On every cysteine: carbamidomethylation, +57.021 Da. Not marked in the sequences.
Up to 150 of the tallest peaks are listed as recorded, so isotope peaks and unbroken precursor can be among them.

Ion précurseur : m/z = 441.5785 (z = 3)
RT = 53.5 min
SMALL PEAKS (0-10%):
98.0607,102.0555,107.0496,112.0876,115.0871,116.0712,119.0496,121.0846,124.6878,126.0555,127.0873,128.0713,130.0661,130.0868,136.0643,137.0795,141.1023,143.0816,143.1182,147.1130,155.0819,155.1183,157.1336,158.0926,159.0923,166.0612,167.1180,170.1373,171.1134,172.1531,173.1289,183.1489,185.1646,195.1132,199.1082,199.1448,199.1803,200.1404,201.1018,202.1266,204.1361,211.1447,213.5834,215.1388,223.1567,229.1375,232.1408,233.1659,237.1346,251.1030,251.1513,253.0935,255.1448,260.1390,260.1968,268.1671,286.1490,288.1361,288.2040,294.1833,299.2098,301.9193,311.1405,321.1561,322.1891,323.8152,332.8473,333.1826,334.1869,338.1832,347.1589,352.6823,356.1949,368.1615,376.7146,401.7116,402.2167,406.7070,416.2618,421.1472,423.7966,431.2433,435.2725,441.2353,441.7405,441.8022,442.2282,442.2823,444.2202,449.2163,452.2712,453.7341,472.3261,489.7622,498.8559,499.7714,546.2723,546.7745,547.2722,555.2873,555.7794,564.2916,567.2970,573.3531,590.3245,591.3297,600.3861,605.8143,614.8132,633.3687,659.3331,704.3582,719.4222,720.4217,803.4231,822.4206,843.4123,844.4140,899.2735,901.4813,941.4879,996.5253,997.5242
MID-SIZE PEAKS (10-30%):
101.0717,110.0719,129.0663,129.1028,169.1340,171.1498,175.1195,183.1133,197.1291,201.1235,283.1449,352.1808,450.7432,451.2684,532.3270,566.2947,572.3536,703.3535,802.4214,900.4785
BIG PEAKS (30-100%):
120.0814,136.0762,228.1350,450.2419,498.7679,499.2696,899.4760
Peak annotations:
y1 +R 175.1195
y2 +Y 338.1832
y3 +I 451.2684
y4 +D 566.2947
y5 +H 703.3535
y5²⁺ 352.1808
y6 +V 802.4214
y6²⁺ 401.7116
y7 +P 899.4760
y7²⁺ 450.2419
y8 +P 996.5253
y8²⁺ 498.7679
b2 +GA 129.0663
b3 +V 228.1350
y1-NH3 158.0926
y2-NH3 321.1561
y8-H2O²⁺ 489.7622
a2 101.0717
a3 200.1404
AV-CO internal 143.1182
PP-CO internal 167.1180
VP-CO internal 169.1340
AV internal 171.1134
VV-CO internal 171.1498
PP internal 195.1132
VP internal 197.1291
VV internal 199.1448
VH internal 237.1346
HD internal 253.0935
VPP internal 294.1833
PVH internal 334.1869
PPVH internal 431.2433
PVHD internal 449.2163
PPVHD internal 546.2723
imm H 110.0719
imm R-NH3 112.0876
imm Y 136.0762
imm Y M+1 137.0795
VP-CO internal M+1 170.1373
VV-CO internal M+1 172.1531
b3 M+1 229.1375
y5²⁺ M+1 352.6823
y6²⁺ M+1 402.2167
y7²⁺ M+1 450.7432
y3 M+1 452.2712
y8²⁺ M+1 499.2696
y8²⁺ M+2 499.7714
PPVHD internal M+1 547.2722
y4 M+1 567.2970
y5 M+1 704.3582
y6 M+1 803.4231
y7 M+1 900.4785
y7 M+2 901.4813
y8 M+1 997.5242
Peptide call: GAVVPPVHDIYR (confident)
Precursor error: -0.5 ppm; Intensity explained: 64%; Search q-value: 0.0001; Stretches of unproven order: G1-A2

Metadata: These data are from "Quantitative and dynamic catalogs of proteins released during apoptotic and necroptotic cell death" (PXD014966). Sample source (organism): Homo sapiens. The sample: time: 7 h; method: label-free. The protein sample was treated with trypsin for digestion. Fragment ions were generated by HCD.